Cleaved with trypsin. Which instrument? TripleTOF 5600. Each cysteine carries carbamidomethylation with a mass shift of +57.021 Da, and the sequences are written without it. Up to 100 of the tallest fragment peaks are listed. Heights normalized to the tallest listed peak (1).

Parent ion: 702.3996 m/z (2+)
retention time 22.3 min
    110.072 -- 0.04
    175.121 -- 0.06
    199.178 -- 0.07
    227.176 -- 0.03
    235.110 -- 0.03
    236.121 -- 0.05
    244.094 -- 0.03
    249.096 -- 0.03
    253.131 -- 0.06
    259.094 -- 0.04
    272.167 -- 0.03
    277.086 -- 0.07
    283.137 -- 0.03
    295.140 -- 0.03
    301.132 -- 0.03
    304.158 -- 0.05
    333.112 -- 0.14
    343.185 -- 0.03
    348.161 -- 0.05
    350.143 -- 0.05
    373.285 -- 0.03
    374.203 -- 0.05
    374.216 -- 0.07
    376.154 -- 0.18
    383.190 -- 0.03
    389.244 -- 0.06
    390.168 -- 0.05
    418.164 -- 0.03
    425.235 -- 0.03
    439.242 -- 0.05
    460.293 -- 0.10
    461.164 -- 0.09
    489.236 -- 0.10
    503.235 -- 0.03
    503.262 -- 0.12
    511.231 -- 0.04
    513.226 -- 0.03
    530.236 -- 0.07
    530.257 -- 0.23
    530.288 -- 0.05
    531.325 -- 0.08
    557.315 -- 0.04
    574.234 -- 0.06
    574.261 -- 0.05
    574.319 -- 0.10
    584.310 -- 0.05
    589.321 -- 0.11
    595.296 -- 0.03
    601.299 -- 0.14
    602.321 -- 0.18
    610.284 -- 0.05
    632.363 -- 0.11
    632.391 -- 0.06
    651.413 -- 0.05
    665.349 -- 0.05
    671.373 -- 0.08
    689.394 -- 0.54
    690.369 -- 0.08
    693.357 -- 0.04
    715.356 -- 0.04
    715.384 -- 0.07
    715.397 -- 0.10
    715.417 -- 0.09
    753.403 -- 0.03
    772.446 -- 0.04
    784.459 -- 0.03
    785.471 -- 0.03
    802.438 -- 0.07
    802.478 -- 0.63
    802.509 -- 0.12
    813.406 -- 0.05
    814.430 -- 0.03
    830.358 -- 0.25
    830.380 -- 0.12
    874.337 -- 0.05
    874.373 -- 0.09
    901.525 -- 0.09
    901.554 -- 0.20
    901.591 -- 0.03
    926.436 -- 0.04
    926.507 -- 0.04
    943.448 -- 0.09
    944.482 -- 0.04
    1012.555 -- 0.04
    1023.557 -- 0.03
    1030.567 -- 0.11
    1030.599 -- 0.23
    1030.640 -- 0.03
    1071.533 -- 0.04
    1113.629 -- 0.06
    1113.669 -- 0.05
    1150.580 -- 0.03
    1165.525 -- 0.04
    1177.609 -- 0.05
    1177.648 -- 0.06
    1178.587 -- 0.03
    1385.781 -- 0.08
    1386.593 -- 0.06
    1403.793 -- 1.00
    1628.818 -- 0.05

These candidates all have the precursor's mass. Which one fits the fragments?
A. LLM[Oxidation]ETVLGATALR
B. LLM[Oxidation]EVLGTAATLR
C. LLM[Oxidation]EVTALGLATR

Option B: LLM[Oxidation]EVLGTAATLR. Count the b and y ions that match: 11 for A, 18 for B and 12 for C.

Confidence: 99%
Peak assignments: y1 at 175.121, a2 at 199.178, b2 at 227.176, b3 at 374.216, M[Oxidation]EV internal at 376.154, y3 at 389.244, LM[Oxidation]E internal at 390.168, y4 at 460.293, LM[Oxidation]EV internal at 489.236, b4 at 503.262, y5 at 531.325, y11-CH4SO²⁺ at 557.315, a5 at 574.319, b5-H2O at 584.310, y11²⁺ at 589.321, b5 at 602.321, y6 at 632.363, b6-CH4SO at 651.413, y7-H2O at 671.373, y7 at 689.394, b6 at 715.397, b7 at 772.446, y8-H2O at 784.459, y8-NH3 at 785.471, y8 at 802.478, y9 at 901.554, b9-H2O at 926.507, b9 at 944.482, y10-H2O at 1012.555, y10 at 1030.599, y11-CH4SO at 1113.629, y11 at 1177.609, prec at 1403.793